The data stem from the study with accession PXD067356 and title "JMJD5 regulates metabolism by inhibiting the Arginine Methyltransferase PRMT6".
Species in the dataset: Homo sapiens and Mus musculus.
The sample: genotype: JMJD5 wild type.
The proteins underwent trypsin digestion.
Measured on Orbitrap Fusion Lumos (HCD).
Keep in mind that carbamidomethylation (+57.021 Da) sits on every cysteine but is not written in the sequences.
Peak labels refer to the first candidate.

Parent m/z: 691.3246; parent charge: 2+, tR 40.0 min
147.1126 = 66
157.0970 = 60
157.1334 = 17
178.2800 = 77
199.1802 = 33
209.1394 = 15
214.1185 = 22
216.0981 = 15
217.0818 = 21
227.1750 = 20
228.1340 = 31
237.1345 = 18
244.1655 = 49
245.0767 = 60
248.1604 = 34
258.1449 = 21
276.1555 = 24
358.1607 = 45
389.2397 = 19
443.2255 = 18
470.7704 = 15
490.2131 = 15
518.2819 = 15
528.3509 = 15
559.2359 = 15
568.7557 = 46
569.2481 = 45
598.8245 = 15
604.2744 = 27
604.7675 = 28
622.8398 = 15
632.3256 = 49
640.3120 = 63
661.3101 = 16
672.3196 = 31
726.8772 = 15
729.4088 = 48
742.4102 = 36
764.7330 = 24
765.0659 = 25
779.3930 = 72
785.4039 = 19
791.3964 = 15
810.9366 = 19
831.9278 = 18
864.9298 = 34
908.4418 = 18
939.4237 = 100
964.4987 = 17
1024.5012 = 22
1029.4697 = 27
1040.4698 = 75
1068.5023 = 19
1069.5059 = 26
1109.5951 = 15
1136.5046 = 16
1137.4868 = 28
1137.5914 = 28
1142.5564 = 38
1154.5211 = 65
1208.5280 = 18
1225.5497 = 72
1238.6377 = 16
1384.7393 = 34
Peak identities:
y1+	147.1126
y2+	276.1555
y3+	389.2397
y4+	518.2819
y5+	632.3256
y6+	779.3930
y7+	939.4237
y8+	1040.4698
y9+	1154.5211
y10+	1225.5497
b1+	157.0970
b2+	228.1340
b4+	443.2255
y2-H2O+	258.1449
y9-H2O+	1136.5046
y9-NH3+	1137.4868
y9-H2O++	568.7557
y9-NH3++	569.2481
y10-NH3+	1208.5280
y10-H2O++	604.2744
y10-NH3++	604.7675
internal-NT	216.0981
Best hit: (+43.01)-LANTCFNEIEK
Confidence: fairly high, 85%
Alternative assignments: none in contention
PTMs: carbamylation on the N-terminus; Formula: C58H92N16O21S; Theoretical neutral mass: 1380.6344 Da; Explained intensity: 45%; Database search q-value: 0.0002; Measured neutral mass: 1380.635 Da; Residues whose order the peaks leave open: none